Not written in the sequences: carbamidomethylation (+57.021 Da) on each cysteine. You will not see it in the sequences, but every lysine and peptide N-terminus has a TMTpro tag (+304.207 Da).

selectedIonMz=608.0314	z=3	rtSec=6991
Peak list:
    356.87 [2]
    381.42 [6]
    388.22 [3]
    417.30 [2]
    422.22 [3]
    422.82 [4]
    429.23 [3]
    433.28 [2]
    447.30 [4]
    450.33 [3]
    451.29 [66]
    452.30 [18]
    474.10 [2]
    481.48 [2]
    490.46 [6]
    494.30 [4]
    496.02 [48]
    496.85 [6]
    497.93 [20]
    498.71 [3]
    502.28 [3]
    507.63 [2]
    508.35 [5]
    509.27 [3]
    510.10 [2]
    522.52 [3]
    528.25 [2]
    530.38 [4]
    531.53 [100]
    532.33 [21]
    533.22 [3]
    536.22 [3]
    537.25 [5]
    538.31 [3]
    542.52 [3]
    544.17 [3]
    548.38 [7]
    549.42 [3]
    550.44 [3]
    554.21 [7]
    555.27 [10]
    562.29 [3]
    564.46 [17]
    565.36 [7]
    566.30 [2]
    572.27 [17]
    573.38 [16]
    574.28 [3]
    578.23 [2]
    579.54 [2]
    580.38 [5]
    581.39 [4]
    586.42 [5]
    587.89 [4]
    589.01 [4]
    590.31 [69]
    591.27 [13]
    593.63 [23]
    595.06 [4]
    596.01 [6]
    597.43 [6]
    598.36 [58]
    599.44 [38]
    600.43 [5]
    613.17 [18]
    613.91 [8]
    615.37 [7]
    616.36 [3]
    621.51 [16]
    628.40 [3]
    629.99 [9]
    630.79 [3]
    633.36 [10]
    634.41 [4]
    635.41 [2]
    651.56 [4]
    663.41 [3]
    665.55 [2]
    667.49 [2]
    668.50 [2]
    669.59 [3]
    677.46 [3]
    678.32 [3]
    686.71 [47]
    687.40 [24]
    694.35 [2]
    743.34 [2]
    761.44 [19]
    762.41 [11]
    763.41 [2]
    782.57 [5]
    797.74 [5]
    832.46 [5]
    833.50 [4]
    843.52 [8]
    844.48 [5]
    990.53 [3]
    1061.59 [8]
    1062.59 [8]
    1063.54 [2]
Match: QVTPLFAYFK, probability 99%
Molecular formula: C77[13C]14H138N14[15N]4O20 | Calculated monoisotopic mass: 1821.0686 Da | Error: +2.1 ppm | Bond coverage: 6 of 9 | Taxon: Rattus norvegicus
Explained peaks: 451.29 -> y1, 598.36 -> y2, 761.44 -> y3, 832.46 -> y4, 633.36 -> b3, 843.52 -> b5, 990.53 -> b6, 496.02 -> b6 2+, 1061.59 -> b7, 531.53 -> b7 2+, 613.17 -> b8 2+, 686.71 -> b9 2+, 615.37 -> b3-H2O, 452.30 -> y1 iso1, 634.41 -> b3 iso1, 762.41 -> y3 iso1, 844.48 -> b5 iso1

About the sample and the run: Source organism: Rattus norvegicus. Digestion: trypsin. Instrument: Orbitrap Fusion Lumos; fragmentation: CID. The fragment scans are low resolution (about ±0.5 m/z).